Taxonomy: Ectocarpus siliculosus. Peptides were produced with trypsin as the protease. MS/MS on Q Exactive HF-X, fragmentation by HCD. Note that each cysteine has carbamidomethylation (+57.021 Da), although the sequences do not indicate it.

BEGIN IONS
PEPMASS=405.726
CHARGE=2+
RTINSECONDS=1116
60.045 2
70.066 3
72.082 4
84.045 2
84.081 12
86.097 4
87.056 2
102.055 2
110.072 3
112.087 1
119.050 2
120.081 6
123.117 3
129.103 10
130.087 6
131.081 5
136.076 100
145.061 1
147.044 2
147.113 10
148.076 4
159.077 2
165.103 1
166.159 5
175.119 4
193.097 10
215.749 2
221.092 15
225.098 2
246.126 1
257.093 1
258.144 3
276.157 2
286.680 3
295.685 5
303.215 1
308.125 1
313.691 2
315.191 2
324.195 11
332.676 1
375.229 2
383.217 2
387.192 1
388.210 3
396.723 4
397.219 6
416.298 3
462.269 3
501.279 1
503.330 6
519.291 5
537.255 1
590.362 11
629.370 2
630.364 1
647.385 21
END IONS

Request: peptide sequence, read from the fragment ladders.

A neutral mass of 809.437 Da follows from the precursor at m/z 405.726 with charge 2+.

y series, C-terminal end first, starting from the mass of water plus a proton (19.018):
y1 147.113: +128.095 = K
y2 303.215: +156.102 = R
y3 416.298: +113.083 = L/I
y4 503.330: +87.032 = S
y5 590.362: +87.032 = S
y6 647.385: +57.023 = G
Spacing between the final y ion and MH+: 163.06 = Y

Take a proton (1.007) as the start and read the b series from the N-terminus:
b2 221.092: +220.085 = possibly G + Y
b3 308.125: +87.033 = S

Record: peptide YGSSLRK, matched; mass 809.440 Da, calculated. The ladders do not distinguish L from I.

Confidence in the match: 0.99
Peak identities: immonium S 60.045, immonium K-NH3 84.081, immonium L/I 86.097, immonium R-NH3 112.087, y1-H2O 129.103, y1-NH3 130.087, immonium Y 136.076, GS internal 145.061, y1 147.113, a2 193.097, b2 221.092, y5-H2O²⁺ 286.680, y5²⁺ 295.685, y2 303.215, b3 308.125, y6-H2O²⁺ 315.191, y6²⁺ 324.195, b6²⁺ 332.676, precursor-H2O²⁺ 396.723, y3 416.298, y4 503.330, y5 590.362, y6-H2O 629.370, y6-NH3 630.364, y6 647.385